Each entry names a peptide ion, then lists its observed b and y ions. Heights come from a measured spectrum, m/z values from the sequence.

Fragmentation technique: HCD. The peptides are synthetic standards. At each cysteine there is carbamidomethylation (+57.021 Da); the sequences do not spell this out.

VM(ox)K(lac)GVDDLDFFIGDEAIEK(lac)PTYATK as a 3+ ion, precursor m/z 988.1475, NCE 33
(147.1128,27.3) y1
(319.1976,14.5) y3
(603.3171,14.4) b5
(678.3130,16.3) b11(2+)
(680.3614,100.0) y6
(833.3710,16.4) b7
(880.4775,39.5) y7
(946.4550,19.6) b8
(1009.5201,44.6) y8
(1061.4819,45.7) b9
(1122.6041,61.3) y9
(1193.6412,26.3) y10
(1208.5504,24.8) b10
(1494.7322,21.9) y13

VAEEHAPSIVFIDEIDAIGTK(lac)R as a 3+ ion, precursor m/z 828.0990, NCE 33
(171.1128,3.8) b2
(175.1190,16.2) y1
(300.1554,3.3) b3
(375.2350,7.1) y2
(411.1931,1.2) b8(2+)
(429.1980,1.4) b4
(467.7351,10.2) b9(2+)
(476.2827,18.4) y3
(517.2693,14.4) b10(2+)
(533.3042,100.0) y4
(566.2569,9.9) b5
(590.8035,11.2) b11(2+)
(637.2940,47.1) b6
(646.3882,43.5) y5
(647.3455,1.8) b12(2+)
(704.8590,4.9) b13(2+)
(717.4254,51.4) y6
(734.3468,1.7) b7
(769.3803,3.7) b14(2+)
(821.3788,8.6) b8
(832.4523,86.2) y7
(934.4629,44.6) b9
(945.5364,32.9) y8
(1033.5312,65.5) b10
(1074.5790,19.0) y9
(1180.5997,36.9) b11
(1189.6060,43.1) y10
(1293.6837,8.5) b12
(1302.6899,12.4) y11
(1408.7107,4.8) b13
(1449.7584,6.9) y12
(1537.7533,9.1) b14

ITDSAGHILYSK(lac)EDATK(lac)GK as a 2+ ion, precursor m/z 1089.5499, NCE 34
(147.1128,13.8) y1
(204.1343,44.3) y2
(404.2504,62.5) y3
(505.2980,25.7) y4
(545.2566,11.9) b6
(576.3351,28.5) y5
(682.3155,100.0) b7
(691.3621,22.6) y6
(795.3995,69.5) b8
(817.4252,12.2) y13(2+)
(820.4047,14.8) y7
(908.4836,44.8) b9
(1020.5208,10.7) y8
(1071.5470,23.6) b10
(1107.5529,31.2) y9
(1270.6161,43.7) y10
(1383.7002,59.0) y11
(1487.7377,10.6) b13
(1496.7843,20.9) y12
(1602.7646,11.3) b14
(1673.8018,13.4) b15
(1974.9655,11.6) b17

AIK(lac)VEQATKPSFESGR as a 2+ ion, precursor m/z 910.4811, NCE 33
(175.1190,9.0) y1
(185.1284,11.8) b2
(232.1404,2.6) y2
(319.1725,21.7) y3
(385.2445,100.0) b3
(484.3130,13.7) b4
(604.3069,3.0) y11(2+)
(682.3155,4.7) y6
(779.3682,90.5) y7
(812.4512,5.7) b7
(818.4205,3.3) y14(2+)
(907.4632,24.2) y8
(1008.5109,33.4) y9
(1079.5480,27.7) y10
(1207.6066,12.2) y11
(1336.6492,25.5) y12
(1435.7175,12.6) y13

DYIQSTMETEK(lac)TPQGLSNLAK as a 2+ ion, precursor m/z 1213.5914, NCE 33
(147.1128,34.9) y1
(279.0975,77.3) b2
(392.1816,18.0) b3
(532.3090,33.9) y5
(702.4145,23.3) y7
(927.5258,100.0) y9
(1028.5735,28.1) y10

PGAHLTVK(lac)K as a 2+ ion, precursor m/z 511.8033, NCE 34
(147.1128,64.1) y1
(155.0815,46.9) b2
(226.1186,32.9) b3
(289.1583,5.5) b6(2+)
(338.6925,1.2) b7(2+)
(347.2289,100.0) y2
(363.1775,51.0) b4
(399.2476,61.7) y6(2+)
(434.7662,21.6) y7(2+)
(438.7505,11.9) b8(2+)
(446.2973,24.8) y3
(463.2769,45.9) y8(2+)
(476.2616,43.5) b5
(547.3450,73.0) y4
(577.3093,30.6) b6
(660.4291,81.3) y5
(676.3777,36.7) b7
(797.4880,31.1) y6
(868.5251,12.9) y7
(876.4938,19.6) b8
(925.5466,36.2) y8

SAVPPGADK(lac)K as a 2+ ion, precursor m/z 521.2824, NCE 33
(147.1128,11.3) y1
(159.0764,21.2) b2
(258.1448,9.8) b3
(344.1872,27.7) y6(2+)
(347.2289,20.4) y2
(355.1976,1.2) b4
(392.7136,100.0) y7(2+)
(462.2558,1.2) y3
(533.2930,1.2) y4
(590.3144,8.9) y5
(687.3672,48.1) y6
(784.4199,70.4) y7
(883.4883,1.3) y8

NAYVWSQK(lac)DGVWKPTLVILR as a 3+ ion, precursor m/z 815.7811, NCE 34
(175.1190,31.8) y1
(186.0873,40.6) b2
(288.2030,4.3) y2
(349.1506,95.1) b3
(401.2871,10.5) y3
(448.2191,8.4) b4
(500.3555,10.8) y4
(613.4396,7.5) y5
(641.4057,5.4) y11(2+)
(798.9772,14.2) y13(2+)
(811.5400,100.0) y7
(863.0065,5.4) y14(2+)
(906.5225,27.6) y15(2+)
(939.6349,25.9) y8
(973.4940,6.5) b16(2+)
(999.5622,38.5) y16(2+)
(1049.0964,15.2) y17(2+)
(1125.7142,46.0) y9
(1224.7827,6.4) y10
(1281.8042,26.3) y11
(1396.8311,20.6) y12

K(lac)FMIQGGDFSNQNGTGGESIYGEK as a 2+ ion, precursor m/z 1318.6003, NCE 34
(147.1128,7.0) y1
(276.1554,4.6) y2
(333.1768,27.2) y3
(348.1918,81.2) b2
(479.2323,100.0) b3
(496.2402,37.2) y4
(592.3163,7.2) b4
(609.3243,9.5) y5
(696.3563,14.9) y6
(720.3749,5.3) b5
(825.3989,8.1) y7
(882.4203,9.2) y8
(939.4418,21.0) y9
(1040.4895,4.5) y10
(1097.5110,20.4) y11
(1211.5538,13.7) y12
(1453.6554,9.7) y14
(1540.6874,7.5) y15
(1916.8257,4.9) y19

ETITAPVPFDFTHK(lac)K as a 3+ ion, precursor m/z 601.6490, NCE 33
(147.1128,19.9) y1
(231.0975,10.9) b2
(347.2289,12.4) y2
(424.2191,2.7) y6(2+)
(484.2878,13.5) y3
(497.7533,4.2) y7(2+)
(546.2797,95.7) y8(2+)
(585.3355,8.0) y4
(595.8138,3.1) y9(2+)
(644.3402,7.2) y10(2+)
(679.8588,3.1) y11(2+)
(730.3826,7.1) y12(2+)
(732.4039,12.3) y5
(847.4308,21.8) y6
(994.4993,18.5) y7
(1091.5520,100.0) y8
(1190.6205,4.1) y9
(1287.6732,7.3) y10

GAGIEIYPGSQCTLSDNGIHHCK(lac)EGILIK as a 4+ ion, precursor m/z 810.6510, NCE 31
(129.0659,40.9) b2
(147.1128,100.0) y1
(186.0873,43.0) b3
(187.1441,13.5) y3(2+)
(260.1969,13.9) y2
(272.1969,4.4) y5(2+)
(299.1714,63.3) b4
(373.2809,3.9) y3
(428.2140,17.4) b5
(486.3650,4.2) y4
(541.2980,28.3) b6
(543.3865,7.3) y5
(672.4291,10.4) y6
(704.3614,22.8) b7
(710.3925,40.6) y11(2+)
(738.9032,5.7) y12(2+)
(900.4354,8.2) y23(3+)
(1035.9811,10.1) b20(2+)
(1061.5251,1.6) y28(3+)
(1104.5106,7.1) b21(2+)
(1191.5807,7.0) y20(2+)
(1268.6178,4.7) y22(2+)
(1284.5840,4.5) b23(2+)
(1419.7777,6.7) y11
(1490.7001,5.0) b27(2+)
(1792.9010,3.3) y15

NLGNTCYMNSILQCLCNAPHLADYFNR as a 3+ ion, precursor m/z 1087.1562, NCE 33
(175.1190,33.6) y1
(228.1343,29.9) b2
(285.1557,17.0) b3
(300.1505,9.0) y4(2+)
(436.2303,9.5) y3
(566.7803,12.1) y9(2+)
(599.2936,56.7) y4
(714.3206,13.9) y5
(739.3357,11.8) y12(2+)
(785.3577,36.3) y6
(875.8931,12.8) y14(2+)
(898.4418,22.5) y7
(996.4644,23.0) y16(2+)
(1035.5006,14.9) y8
(1132.5535,100.0) y9
(1153.5438,15.7) y19(2+)
(1203.5906,24.8) y10
(1300.5958,30.1) y21(2+)
(1317.6334,25.5) y11
(1477.6641,22.2) y12
(1590.7482,13.6) y13
(1750.7788,17.9) y14
(1878.8374,14.2) y15

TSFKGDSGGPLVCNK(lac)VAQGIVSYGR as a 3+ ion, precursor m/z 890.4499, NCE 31
(175.1190,100.0) y1
(232.1404,25.8) y2
(362.1690,1.1) b7(2+)
(395.2037,13.7) y3
(419.1905,2.4) b9(2+)
(464.2504,14.5) b4
(467.7169,11.4) b10(2+)
(482.2358,83.3) y4
(521.2719,3.0) b5
(581.3042,58.2) y5
(636.2988,5.2) b6
(653.8085,1.4) b13(2+)
(694.3882,11.2) y6
(723.3308,6.4) b7
(751.4097,51.5) y7
(780.3522,3.9) b8
(811.9196,3.1) y14(2+)
(837.3737,17.5) b9
(868.4616,2.6) y15(2+)
(879.4683,34.4) y8
(950.5054,52.6) y9
(1047.5105,14.8) b11
(1049.5739,48.2) y10
(1075.0389,6.8) y20(2+)
(1146.5790,26.9) b12
(1249.6899,1.4) y11
(1363.7328,38.3) y12
(1735.9160,4.8) y15

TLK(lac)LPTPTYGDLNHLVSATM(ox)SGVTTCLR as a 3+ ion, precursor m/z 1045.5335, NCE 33
(175.1190,17.8) y1
(215.1390,15.1) b2
(288.2030,5.5) y2
(415.2551,100.0) b3
(528.3392,10.4) b4
(549.2814,3.2) y4
(650.3290,11.1) y5
(806.4189,11.6) y7
(893.4509,12.0) y8
(995.9879,12.1) y18(2+)
(1106.0303,2.5) y20(2+)
(1193.6016,4.9) b22(2+)